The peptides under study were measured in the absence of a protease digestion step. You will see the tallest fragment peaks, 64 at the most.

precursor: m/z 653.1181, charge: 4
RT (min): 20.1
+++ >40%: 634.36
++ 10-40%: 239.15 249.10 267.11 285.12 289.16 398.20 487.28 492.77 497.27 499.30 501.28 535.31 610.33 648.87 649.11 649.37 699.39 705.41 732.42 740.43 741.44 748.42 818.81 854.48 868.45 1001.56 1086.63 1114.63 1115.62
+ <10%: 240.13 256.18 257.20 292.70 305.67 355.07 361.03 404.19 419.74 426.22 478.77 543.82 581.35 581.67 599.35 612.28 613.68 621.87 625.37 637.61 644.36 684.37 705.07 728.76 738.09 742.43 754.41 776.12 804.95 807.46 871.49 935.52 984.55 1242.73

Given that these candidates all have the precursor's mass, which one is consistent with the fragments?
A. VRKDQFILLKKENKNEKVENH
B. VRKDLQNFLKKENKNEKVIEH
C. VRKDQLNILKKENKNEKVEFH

B
b and y ion matches: 3 for A, 24 for B and 6 for C.

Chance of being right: 0.99
Matched peaks: {"285.12": "y2", "398.20": "y3", "497.27": "y4", "625.37": "y5", "754.41": "y6", "868.45": "y7", "684.37": "y11^2", "748.42": "y12^2", "804.95": "y13^2", "935.52": "y15^2", "256.18": "b2", "499.30": "b4", "740.43": "b6", "854.48": "b7", "1001.56": "b8", "501.28": "b8^2", "1114.63": "b9", "1242.73": "b10", "621.87": "b10^2", "807.46": "b13^2", "581.35": "b14^3", "705.07": "b17^3", "738.09": "b18^3", "818.81": "b20^3", "267.11": "y2-18", "240.13": "y4-18^2", "426.22": "y7-17^2", "239.15": "b2-17", "492.77": "b8-17^2", "741.44": "b12-18^2", "984.55": "b16-17^2", "648.87": "parent-17^4", "257.20": "internal-KK", "649.11": "parent-17^4 iso1", "649.37": "parent-17^4 iso2", "705.41": "b17^3 iso1"}